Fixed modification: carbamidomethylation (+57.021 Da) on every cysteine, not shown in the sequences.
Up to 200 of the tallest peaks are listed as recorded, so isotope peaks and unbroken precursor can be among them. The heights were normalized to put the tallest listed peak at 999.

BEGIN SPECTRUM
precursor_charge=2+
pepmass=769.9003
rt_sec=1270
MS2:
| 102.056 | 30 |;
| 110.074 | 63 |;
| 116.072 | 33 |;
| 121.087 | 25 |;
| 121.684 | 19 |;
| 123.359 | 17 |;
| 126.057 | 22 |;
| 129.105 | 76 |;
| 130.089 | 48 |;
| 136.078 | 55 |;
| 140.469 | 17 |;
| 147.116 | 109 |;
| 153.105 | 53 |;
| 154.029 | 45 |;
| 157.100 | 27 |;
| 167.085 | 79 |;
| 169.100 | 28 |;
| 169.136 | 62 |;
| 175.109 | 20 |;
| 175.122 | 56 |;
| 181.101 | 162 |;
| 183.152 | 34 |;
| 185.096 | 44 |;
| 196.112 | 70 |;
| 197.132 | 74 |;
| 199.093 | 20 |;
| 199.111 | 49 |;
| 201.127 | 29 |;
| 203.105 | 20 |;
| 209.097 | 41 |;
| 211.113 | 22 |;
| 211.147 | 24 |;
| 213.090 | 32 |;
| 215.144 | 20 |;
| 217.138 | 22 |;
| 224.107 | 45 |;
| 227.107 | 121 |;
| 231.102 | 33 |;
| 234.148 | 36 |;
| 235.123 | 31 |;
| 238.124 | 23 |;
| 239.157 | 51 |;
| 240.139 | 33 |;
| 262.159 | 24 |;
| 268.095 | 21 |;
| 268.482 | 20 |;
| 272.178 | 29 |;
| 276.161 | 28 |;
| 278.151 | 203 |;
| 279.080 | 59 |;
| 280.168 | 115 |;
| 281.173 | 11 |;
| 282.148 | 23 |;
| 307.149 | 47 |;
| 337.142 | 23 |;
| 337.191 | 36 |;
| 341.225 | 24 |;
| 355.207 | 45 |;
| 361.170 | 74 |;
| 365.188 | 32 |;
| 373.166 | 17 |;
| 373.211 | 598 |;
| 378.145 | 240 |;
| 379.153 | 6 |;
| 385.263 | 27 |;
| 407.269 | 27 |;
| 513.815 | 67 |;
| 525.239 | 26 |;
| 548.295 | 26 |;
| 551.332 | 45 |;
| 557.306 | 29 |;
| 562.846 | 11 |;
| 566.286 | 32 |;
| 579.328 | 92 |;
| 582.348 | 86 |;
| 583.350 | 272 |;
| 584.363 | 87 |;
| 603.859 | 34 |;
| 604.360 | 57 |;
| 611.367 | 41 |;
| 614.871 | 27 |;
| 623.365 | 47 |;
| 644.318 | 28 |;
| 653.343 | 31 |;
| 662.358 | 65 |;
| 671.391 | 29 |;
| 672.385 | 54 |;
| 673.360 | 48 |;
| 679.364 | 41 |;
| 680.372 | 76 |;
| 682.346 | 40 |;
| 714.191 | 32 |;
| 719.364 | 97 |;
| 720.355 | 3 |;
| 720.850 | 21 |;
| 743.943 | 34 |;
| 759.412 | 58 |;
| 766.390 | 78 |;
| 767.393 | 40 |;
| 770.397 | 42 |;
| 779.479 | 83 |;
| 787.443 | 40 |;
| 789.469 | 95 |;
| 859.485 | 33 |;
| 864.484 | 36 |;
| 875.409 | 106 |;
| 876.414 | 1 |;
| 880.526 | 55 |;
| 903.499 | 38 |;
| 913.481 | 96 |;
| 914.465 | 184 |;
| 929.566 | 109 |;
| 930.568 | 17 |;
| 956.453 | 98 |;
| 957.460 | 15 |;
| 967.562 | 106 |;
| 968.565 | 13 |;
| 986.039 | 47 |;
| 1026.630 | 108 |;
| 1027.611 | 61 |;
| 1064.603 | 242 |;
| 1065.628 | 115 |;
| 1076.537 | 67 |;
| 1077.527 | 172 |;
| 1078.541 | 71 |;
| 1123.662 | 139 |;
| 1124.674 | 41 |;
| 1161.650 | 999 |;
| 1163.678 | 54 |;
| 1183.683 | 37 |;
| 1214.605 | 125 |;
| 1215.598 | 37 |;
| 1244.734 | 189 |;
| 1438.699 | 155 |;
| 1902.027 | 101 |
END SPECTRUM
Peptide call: VPT(ph)PPSTPVPLPEK
P(correct): 99%
Mods: phosphorylation on T3; Molecular formula: C68H112N15O23P; Share of listed intensity explained: 38%; Backbone bonds with an ion: 11 of 13; Neutral mass: 1537.786 Da; Residues whose order the peaks leave open: P8-V9, P10-L11
Peak assignments: y11 = 1161.650; y3 = 373.211; y5 = 583.350; y10 = 1064.603; b3 = 378.145; b3-H3PO4 = 280.168; y1 = 147.116; y9 = 967.562; b9 = 956.453; y7 = 779.479; y1-H2O = 129.105; b2 = 197.132; b7-H3PO4 = 662.358; a2 = 169.136; b8-H3PO4 = 759.412; y8 = 880.526; y1-NH3 = 130.089; y3-H2O = 355.207; imm. E = 102.056; y13-H3PO4²⁺ = 671.391; y2 = 276.161; internal-PVPL = 407.269; internal-PPS = 282.148; b9 isotope = 957.460; y9 isotope = 968.565; b3-H3PO4 isotope = 281.173; y13²⁺ = 720.355

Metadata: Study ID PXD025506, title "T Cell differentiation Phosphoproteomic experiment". The analysed material came from Mus musculus. Experimental condition: strain: D10.G4.1 T cell line; material: CD4+ T cells; time: 10 min; medium: RPMI 1640 with 10% fetal bovine serum and IL-2; extract: Fe-NTA phosphopeptide enrichment of tryptic digest. Proteins were subjected to digestion with trypsin. MS/MS acquired on Q Exactive HF.